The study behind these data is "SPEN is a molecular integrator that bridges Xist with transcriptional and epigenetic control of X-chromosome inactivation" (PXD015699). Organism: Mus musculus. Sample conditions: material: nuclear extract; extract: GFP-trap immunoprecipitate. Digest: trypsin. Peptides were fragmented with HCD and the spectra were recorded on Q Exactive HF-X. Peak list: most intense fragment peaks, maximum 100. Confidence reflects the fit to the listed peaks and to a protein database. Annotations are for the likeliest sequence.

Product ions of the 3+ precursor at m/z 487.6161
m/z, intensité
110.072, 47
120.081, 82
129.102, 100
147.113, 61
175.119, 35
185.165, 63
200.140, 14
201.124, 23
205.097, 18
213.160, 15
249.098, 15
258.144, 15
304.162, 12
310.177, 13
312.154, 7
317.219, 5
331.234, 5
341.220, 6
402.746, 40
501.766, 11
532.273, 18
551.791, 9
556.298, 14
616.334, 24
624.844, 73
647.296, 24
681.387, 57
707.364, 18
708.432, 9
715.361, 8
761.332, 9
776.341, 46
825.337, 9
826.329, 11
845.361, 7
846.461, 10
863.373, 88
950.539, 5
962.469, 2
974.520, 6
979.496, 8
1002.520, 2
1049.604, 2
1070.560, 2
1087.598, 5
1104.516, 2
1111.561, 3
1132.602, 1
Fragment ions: y1 = 147.113 | y8 = 979.496 | y10 2+ = 624.844 | y11 2+ = 681.387 | b2 = 213.160 | b9 = 1049.604 | y1-H2O = 129.102 | y2-NH3 = 258.144 | y8-NH3 = 962.469 | y10-NH3 2+ = 616.334 | a2 = 185.165 | imm H = 110.072
Shortlist:
  VLIRPEVQNHQK (99%)
Mods: none; Molecular formula: C64H109N21O18; Mass error: +0.4 ppm; Share of listed intensity explained: 44%; Bonds covered: 5 of 11; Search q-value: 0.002; Protein's organism: Mus musculus; Measured neutral mass: 1459.826 Da